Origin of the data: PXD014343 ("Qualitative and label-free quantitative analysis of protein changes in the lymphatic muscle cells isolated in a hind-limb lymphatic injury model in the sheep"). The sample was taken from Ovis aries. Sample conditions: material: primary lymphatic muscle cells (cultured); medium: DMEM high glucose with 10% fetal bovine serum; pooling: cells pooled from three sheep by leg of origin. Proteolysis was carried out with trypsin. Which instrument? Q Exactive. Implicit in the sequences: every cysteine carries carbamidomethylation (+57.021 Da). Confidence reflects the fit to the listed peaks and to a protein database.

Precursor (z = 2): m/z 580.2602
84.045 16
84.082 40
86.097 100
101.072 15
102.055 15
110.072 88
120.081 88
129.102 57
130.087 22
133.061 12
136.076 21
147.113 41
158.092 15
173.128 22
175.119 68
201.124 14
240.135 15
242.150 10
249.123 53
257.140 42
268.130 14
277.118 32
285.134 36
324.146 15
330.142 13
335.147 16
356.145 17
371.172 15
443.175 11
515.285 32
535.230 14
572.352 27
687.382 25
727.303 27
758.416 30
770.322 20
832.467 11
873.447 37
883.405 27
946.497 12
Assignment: FELSGCTSMK (90%)
Elemental formula: C48H78N12O17S2 | Matched intensity: 43%
Ions assigned: {"147.11": "y1+", "770.32": "y7+", "883.41": "y8+", "277.12": "b2+", "129.10": "y1-H2O+", "130.09": "y1-NH3+", "249.12": "a2+", "84.05": "E-H2O immonium", "84.08": "K-NH3 immonium", "86.10": "L/I immonium", "102.06": "E immonium", "120.08": "F immonium"}